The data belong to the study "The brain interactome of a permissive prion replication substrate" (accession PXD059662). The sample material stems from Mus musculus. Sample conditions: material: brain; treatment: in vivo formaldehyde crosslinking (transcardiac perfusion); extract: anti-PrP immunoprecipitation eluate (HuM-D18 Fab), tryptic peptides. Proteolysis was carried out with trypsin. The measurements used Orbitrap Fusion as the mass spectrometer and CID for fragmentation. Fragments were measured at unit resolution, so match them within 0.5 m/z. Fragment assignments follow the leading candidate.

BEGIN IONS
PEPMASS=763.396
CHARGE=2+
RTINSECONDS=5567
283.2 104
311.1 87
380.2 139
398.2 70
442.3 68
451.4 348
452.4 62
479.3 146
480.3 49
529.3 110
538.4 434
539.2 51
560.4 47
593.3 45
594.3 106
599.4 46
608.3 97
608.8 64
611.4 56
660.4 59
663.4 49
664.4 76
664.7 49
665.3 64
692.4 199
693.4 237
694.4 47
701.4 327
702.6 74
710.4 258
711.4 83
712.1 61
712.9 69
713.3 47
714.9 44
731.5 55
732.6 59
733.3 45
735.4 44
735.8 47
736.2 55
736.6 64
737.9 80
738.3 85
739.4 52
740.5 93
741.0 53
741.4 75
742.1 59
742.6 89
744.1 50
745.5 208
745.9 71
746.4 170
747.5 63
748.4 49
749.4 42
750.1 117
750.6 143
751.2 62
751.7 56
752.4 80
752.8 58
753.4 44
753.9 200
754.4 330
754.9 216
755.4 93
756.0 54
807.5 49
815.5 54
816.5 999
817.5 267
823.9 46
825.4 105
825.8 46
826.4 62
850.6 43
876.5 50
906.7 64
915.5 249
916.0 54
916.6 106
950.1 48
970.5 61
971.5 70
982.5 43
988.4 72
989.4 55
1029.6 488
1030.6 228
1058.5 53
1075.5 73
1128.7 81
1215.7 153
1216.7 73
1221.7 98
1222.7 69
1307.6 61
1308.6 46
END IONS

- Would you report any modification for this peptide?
  Yes - an iTRAQ 8-plex tag on K10.

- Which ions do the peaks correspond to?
  816.5 (y4), 1029.6 (y6), 538.4 (y2), 451.4 (y1), 754.4 (precursor-H2O^2+), 701.4 (y3), 817.5 (y4 M+1), 710.4 (b6), 915.5 (y5), 693.4 (b6-NH3), 1030.6 (y6 M+1), 692.4 (b6-H2O), 1215.7 (y8), 479.3 (b4-H2O), 380.2 (b3-H2O), 594.3 (b5-NH3), 825.4 (b7), 283.2 (a2), 608.3 (y8^2+), 311.1 (b2), 711.4 (b6 M+1), 1128.7 (y7), 702.6 (y3 M+1), 1216.7 (y8 M+1), 1075.5 (b9), 988.4 (b8), 398.2 (b3), 971.5 (b8-NH3), 452.4 (y1 M+1), 970.5 (b8-H2O), 611.4 (b5), 989.4 (b8 M+1), 1058.5 (b9-NH3), 539.2 (y2 M+1), 694.4 (b6-NH3 M+1), 593.3 (b5-H2O)

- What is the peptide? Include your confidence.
  FYSVNVDYSK(+304.21) - confident, 99%

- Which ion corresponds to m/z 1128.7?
  mz=1128.7; ion=y7; description=the last 7 residues (VNVDYSK), charge 1+

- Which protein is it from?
  Cytochrome c oxidase subunit NDUFA4 (Ndufa4, Q62425), residues 65 to 74.

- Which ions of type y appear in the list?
  y1, y2, y3, y4, y5, y6, y7 and y8.